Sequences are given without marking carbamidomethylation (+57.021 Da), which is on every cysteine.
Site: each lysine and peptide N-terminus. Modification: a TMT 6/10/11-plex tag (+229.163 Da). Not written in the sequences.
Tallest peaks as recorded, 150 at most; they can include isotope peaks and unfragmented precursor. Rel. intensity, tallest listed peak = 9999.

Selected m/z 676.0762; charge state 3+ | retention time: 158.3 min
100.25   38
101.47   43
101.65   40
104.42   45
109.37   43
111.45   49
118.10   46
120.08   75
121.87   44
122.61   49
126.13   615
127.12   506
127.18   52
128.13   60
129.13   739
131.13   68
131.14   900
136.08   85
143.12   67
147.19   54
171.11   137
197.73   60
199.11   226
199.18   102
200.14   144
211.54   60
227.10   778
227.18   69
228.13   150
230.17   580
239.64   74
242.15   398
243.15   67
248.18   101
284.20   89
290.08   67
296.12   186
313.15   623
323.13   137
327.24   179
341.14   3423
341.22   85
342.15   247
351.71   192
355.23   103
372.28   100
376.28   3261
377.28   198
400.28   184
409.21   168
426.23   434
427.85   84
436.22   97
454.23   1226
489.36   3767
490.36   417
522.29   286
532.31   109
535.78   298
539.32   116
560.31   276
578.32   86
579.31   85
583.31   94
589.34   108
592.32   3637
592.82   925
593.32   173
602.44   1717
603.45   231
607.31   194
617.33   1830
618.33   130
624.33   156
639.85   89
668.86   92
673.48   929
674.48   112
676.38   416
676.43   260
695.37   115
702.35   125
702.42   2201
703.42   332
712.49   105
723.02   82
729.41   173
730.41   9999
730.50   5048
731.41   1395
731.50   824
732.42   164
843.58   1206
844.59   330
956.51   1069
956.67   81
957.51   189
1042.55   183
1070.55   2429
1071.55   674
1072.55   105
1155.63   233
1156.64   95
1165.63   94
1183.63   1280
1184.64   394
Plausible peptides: {"GLCGIPENLIGALLK": "firm"}
Modified residues: only the fixed ones
Mass error: +0.3 ppm
Matched intensity: 84%
Backbone bonds with an ion: 12 of 14
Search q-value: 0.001
Protein match: Succinyl-CoA:3-ketoacid-coenzyme A transferase (OXCT1, A0ABI7Z1F6)
Location: 65-79
Order taken from the database: G1-L2, P6-E7
Fragment annotation: 126.13: reporter ion | 127.12: reporter ion | 128.13: reporter ion | 129.13: reporter ion | 131.13: reporter ion | 131.14: reporter ion | 143.12: internal GI-CO | 171.11: internal GI | 199.11: internal PE-CO | 199.18: internal LI-CO | 200.14: internal NL-CO | 227.10: internal PE | 227.18: internal LI | 228.13: internal NL | 230.17: cleaved tag | 242.15: internal IGA | 243.15: internal IGA M+1 | 284.20: internal LIG | 323.13: internal PEN-H2O | 341.14: internal PEN | 341.22: internal NLI | 342.15: internal PEN M+1 | 355.23: internal LIGA | 372.28: a2 | 376.28: y1 | 377.28: y1 M+1 | 400.28: b2 | 454.23: internal IPEN | 489.36: y2 | 490.36: y2 M+1 | 532.31: a3 | 560.31: b3 | 589.34: a4 | 602.44: y3 | 603.45: y3 M+1 | 617.33: b4 | 618.33: b4 M+1 | 624.33: internal PENLIG | 673.48: y4 | 674.48: y4 M+1 | 702.42: a5 | 703.42: a5 M+1 | 730.41: b5 | 730.50: y5 | 731.41: b5 M+1 | 731.50: y5 M+1 | 732.42: b5 M+2 | 843.58: y6 | 844.59: y6 M+1 | 956.51: b7 | 956.67: y7 | 957.51: b7 M+1 | 1042.55: a8 | 1070.55: b8 | 1071.55: b8 M+1 | 1072.55: b8 M+2 | 1155.63: a9 | 1156.64: a9 M+1 | 1165.63: b9-H2O | 1183.63: b9 | 1184.64: b9 M+1

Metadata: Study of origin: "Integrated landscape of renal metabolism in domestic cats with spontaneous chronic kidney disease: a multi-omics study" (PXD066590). The sample is from Felis catus. Proteins were cut into peptides with trypsin. Acquisition was done on Orbitrap Fusion Lumos.